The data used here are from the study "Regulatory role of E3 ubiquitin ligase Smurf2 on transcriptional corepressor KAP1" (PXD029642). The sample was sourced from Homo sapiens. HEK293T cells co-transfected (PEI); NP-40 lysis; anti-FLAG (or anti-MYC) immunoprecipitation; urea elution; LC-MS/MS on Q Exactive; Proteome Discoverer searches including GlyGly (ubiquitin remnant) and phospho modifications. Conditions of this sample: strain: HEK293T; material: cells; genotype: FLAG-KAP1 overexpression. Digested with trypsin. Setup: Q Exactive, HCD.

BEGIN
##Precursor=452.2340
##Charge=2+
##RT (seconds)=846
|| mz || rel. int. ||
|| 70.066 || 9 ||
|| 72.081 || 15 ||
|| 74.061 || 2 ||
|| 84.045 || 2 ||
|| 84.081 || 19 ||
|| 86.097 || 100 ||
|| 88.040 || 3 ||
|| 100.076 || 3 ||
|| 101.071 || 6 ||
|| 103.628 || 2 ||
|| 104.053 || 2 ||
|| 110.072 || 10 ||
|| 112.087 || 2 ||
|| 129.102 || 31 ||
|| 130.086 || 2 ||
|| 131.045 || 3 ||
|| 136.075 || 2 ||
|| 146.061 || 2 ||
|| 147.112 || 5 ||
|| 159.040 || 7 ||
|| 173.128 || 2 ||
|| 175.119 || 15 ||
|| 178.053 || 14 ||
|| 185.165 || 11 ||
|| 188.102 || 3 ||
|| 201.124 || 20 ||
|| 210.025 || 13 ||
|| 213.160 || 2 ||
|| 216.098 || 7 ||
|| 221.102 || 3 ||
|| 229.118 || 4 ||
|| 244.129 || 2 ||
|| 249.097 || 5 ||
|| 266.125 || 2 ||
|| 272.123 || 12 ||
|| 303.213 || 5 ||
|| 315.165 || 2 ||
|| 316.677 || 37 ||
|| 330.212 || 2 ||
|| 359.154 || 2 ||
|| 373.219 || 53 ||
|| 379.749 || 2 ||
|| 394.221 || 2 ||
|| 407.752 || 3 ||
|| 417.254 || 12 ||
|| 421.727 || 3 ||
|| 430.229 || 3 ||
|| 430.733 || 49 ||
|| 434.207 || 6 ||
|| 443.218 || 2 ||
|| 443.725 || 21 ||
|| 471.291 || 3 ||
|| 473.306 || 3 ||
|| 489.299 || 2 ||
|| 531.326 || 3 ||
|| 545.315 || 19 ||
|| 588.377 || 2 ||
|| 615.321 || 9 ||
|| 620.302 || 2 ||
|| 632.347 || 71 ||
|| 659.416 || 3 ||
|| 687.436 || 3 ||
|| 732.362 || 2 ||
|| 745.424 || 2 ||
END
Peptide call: [Carbamyl]-DISQNKR (0.85)
Modifications: carbamylation on the N-terminus
Molecular formula: C35H62N14O14
Explained intensity: 65%
Bonds covered: 6 of 6
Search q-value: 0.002
Residues the ladder does not order: none
Fragment matches: y1 +R (175.119), y2 +K (303.213), y3 +N (417.254), y4 +Q (545.315), y5 +S (632.347), y5²⁺ (316.677), y6 +I (745.424), y6²⁺ (373.219), b1 +[Carbamyl]-D (159.040), b2 +I (272.123), b3 +S (359.154), y5-NH3 (615.321), a1 (131.045), a2 (244.129), precursor-NH3²⁺ (443.725), internal IS-CO (173.128), internal SQ-CO (188.102), internal IS (201.124), internal SQ (216.098), imm. Q-NH3 (84.045), imm. K-NH3 (84.081), imm. L/I (86.097), imm. D (88.040), imm. Q (101.071), imm. R-NH3 (112.087)